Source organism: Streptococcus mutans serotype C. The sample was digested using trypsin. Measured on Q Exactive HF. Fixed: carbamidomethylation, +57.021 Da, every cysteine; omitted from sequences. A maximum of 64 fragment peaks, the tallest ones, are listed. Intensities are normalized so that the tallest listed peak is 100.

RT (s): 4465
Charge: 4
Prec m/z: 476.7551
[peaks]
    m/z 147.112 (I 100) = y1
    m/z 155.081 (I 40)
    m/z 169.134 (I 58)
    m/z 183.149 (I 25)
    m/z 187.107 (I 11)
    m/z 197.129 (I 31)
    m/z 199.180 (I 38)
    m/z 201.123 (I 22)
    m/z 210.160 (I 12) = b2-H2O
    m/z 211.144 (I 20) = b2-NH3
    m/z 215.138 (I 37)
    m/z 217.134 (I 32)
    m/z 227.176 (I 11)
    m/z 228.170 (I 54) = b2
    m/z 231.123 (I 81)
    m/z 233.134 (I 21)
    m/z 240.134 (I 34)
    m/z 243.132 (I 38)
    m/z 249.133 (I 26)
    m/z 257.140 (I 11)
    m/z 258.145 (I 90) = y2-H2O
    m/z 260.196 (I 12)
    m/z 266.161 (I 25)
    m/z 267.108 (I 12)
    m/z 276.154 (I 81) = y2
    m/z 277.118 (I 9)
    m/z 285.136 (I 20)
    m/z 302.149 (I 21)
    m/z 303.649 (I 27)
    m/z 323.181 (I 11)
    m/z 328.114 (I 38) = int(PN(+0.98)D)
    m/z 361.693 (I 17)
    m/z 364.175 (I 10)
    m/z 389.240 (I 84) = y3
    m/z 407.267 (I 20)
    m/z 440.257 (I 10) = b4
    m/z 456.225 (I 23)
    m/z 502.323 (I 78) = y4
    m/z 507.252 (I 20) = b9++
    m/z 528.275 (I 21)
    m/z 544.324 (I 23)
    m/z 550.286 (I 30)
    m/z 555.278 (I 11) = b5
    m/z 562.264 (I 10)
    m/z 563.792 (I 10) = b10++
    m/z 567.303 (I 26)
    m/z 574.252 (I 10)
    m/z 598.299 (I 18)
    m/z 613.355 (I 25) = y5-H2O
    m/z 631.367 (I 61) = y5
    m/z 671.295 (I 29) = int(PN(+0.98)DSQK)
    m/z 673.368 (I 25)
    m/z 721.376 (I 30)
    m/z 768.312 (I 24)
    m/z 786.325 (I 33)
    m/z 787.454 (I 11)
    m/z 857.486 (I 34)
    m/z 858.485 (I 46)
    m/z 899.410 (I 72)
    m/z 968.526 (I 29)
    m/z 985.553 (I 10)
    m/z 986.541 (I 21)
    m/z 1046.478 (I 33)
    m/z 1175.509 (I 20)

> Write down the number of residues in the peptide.
Its length is 16 residues.

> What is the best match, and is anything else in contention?
KVPN(+0.98)DSQKDLFELIEK
Assignment confidence: 90%
Runners-up: none close

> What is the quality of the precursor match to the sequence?
Calc. m/z 476.7557, error -1.3 ppm.

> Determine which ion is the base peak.
m/z 147.112 = y1; the last residue (K), charge 1+.

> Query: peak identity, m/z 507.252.
Identity of m/z 507.252: b9++ - the first 9 residues (KVPNDSQKD), charge 2+.

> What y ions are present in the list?
y1, y2, y3, y4 and y5.